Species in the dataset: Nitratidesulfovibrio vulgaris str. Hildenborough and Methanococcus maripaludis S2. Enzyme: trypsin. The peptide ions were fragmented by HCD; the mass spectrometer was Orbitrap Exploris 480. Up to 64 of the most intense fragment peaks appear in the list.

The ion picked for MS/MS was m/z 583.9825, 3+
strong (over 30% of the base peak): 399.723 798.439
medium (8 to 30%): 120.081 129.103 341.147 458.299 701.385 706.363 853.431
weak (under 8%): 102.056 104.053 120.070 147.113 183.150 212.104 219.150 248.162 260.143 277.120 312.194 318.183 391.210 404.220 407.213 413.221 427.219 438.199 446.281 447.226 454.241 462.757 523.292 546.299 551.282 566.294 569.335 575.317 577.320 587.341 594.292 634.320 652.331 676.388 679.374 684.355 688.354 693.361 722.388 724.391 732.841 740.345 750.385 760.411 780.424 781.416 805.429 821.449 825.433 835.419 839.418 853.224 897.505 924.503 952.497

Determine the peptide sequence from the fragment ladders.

The uncharged mass of the precursor at m/z 583.9825 (3+) is 1748.926 Da.

y ions, from the C-terminus, starting at water plus a proton (19.018):
y1 147.113: +128.095 = K
y2 248.162: +101.049 = T
y4 458.299: +210.137 = a gap that may be L/I + P (this step gives no order)
y5 587.341: +129.042 = E
y6 701.385: +114.044 = N
y7 798.439: +97.054 = P
y8 897.505: +99.066 = V
From the final y ion to the whole peptide (MH+): 852.43 = an unread stretch

b-ion ladder, read starting at the N-terminus, from a single proton (1.007):
b2 260.143: +259.136 = a gap that may be K + M (this step gives no order)
b3 407.213: +147.070 = F
b5 577.320: +170.107 = a gap that may be A + V, or G + L/I (this step gives no order)
b6 706.363: +129.043 = E
b7 853.431: +147.068 = F
b8 952.497: +99.066 = V

Combined: [gap 259.136]F[gap 170.107]EFVPNE[gap 210.137]TK. These steps give only the mass of each gap.

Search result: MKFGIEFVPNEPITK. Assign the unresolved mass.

MK accounts for the 259.136 gap (calc. 259.135).
GI accounts for the 170.107 gap (calc. 170.106).
PI accounts for the 210.137 gap (calc. 210.137).
The whole peptide comes to 1748.917 Da, against 1748.926 measured.

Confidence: almost certain, 99%
Explained peaks: Imm-E 102.056, Imm-M 104.053, Imm-F 120.081, y1-H2O 129.103, y1 147.113, int PN 212.104, y2 248.162, b2 260.143, int EF 277.120, int PIT 312.194, int FGI 318.183, int PNE 341.147, y7-NH3 2+ 391.210, y7 2+ 399.723, b3 407.213, b7 2+ 427.219, int PNEP 438.199, int KFGI 446.281, int FGIE 447.226, y4 458.299, int PNEPI 551.282, y5-H2O 569.335, b5 577.320, y5 587.341, int PNEPIT 652.331, y6-NH3 684.355, b6-H2O 688.354, y6 701.385, b6 706.363, y7-H2O 780.424, y7-NH3 781.416, y7 798.439, a7 825.433, b7-H2O 835.419, b7 853.431, y8 897.505, a8 924.503, b8 952.497